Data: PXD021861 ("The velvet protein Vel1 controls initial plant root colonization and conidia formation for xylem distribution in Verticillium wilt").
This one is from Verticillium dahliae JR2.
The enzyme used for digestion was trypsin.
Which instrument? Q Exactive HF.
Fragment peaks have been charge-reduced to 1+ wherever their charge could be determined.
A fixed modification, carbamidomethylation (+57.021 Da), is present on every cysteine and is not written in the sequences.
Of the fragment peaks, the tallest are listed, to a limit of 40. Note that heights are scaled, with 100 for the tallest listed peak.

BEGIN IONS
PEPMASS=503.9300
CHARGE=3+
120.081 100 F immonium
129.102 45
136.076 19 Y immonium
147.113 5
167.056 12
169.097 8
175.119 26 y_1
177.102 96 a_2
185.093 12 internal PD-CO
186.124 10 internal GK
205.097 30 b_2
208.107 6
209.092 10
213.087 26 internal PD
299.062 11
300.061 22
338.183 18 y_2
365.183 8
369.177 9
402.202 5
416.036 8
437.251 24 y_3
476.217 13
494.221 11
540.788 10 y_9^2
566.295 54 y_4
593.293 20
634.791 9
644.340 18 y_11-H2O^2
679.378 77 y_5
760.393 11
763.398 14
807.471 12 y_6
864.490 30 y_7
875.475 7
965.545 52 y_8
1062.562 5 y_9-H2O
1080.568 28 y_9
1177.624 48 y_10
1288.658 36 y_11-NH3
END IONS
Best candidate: GFQPDTGKLEVYR
Probability correct: 99%
Modified residues: none; Formula: C68H104N18O21; Calculated monoisotopic mass: 1508.7623 Da; Observed mass: 1508.768 Da; Order taken from the database: G1-F2